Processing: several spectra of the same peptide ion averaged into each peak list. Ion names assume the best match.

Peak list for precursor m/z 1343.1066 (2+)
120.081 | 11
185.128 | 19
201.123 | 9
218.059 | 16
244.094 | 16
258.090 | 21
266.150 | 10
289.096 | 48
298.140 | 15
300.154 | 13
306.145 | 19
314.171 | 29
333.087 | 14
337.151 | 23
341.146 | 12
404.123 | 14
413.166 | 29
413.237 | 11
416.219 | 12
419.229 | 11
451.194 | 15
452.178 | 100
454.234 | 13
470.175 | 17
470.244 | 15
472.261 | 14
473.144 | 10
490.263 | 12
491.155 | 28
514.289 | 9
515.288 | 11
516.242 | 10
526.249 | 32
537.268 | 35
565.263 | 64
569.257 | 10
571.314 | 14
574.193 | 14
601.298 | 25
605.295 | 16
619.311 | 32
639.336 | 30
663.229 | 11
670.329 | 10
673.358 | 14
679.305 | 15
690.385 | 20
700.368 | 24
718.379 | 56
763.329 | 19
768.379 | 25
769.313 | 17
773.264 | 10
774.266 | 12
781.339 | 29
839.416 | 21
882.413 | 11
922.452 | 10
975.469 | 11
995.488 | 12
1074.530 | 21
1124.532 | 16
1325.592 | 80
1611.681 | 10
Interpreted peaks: {"y4+": 470.175, "y7+ +TSD": 773.264, "y15+": 1611.681, "b2+ +LA": 185.128, "b3+ +E": 314.171, "b4+ +V": 413.237, "b5+ +T": 514.289, "b6+ +G": 571.314, "b7+ +F": 718.379, "b9+ +PC(cam)": 975.469, "b10+ +V": 1074.530, "b7-H2O+": 700.368, "a7+": 690.385, "immonium F": 120.081}
Peptide call: LAEVTGFPC(cam)VPAEDLIEATSDC(cam)GAY (confidence 90%)
Theoretical neutral mass: 2684.1986 Da
Intensity explained: 20%
Bond coverage: 10 of 24
Protein match: Aspartate ammonia-lyase (aspA, P0AC38)
Protein's organism: Escherichia coli
Residues whose order the peaks leave open: L1-A2, P8-C9, P11-A18, T19-D21, C22-Y25

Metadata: Sample organism: Escherichia coli. Fragmentation technique: HCD.